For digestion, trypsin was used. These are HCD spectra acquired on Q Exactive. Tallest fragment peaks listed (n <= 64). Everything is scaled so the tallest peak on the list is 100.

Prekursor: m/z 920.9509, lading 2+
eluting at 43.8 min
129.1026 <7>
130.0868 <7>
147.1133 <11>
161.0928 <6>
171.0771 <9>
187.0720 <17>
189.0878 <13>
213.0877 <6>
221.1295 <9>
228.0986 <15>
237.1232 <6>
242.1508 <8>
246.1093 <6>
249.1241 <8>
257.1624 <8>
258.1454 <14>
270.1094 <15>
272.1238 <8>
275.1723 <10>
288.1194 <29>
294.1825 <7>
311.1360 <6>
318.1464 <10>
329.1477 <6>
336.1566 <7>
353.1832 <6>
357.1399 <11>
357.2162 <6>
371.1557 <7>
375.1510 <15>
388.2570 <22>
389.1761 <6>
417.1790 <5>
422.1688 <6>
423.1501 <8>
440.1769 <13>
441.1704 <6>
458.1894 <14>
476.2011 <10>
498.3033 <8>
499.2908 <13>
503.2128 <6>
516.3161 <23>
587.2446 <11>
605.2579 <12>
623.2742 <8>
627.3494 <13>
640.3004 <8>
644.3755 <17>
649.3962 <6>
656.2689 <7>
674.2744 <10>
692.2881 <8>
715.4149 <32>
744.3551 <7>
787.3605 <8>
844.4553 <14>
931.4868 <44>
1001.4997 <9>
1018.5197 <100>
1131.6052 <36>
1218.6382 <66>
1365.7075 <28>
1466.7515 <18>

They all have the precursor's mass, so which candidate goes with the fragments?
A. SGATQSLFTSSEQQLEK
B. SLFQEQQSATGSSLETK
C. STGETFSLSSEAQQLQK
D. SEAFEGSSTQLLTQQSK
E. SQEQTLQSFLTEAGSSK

STGETFSLSSEAQQLQK (C). Compare the matched b and y ions: 1 for A, 1 for B, 18 for C, 2 for D and 1 for E.

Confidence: 99%
Assignments: 1018.52 is y9+ | 1218.64 is y11+ | 931.49 is y8+ | 1131.61 is y10+ | 715.41 is y6+ | 288.12 is internal TGE | 1365.71 is y12+ | 516.32 is y4+ | 388.26 is y3+ | 1466.75 is y13+ | 187.07 is internal GE | 644.38 is y5+ | 228.10 is b3-H2O+ | 270.11 is internal TGE-H2O | 375.15 is b4+ | 258.15 is y2-NH3+ | 458.19 is b5-H2O+ | 844.46 is y7+ | 627.35 is y5-NH3+ | 189.09 is b2+ | 499.29 is y4-NH3+ | 605.26 is b6-H2O+ | 147.11 is y1+ | 357.14 is b4-H2O+ | 275.17 is y2+ | 476.20 is b5+ | 318.15 is internal TFS-H2O | 221.13 is internal TF-CO | 171.08 is b2-H2O+ | 1001.50 is y9-NH3+ | 257.16 is y2-H2O+ | 498.30 is y4-H2O+ | 242.15 is internal QL | 623.27 is b6+ | 249.12 is internal TF | 692.29 is b7-H2O+ | 130.09 is y1-NH3+ | 129.10 is y1-H2O+ | 336.16 is internal TFS | 246.11 is b3+ | 161.09 is a2+ | 329.15 is internal EAQ | 311.14 is internal EAQ-H2O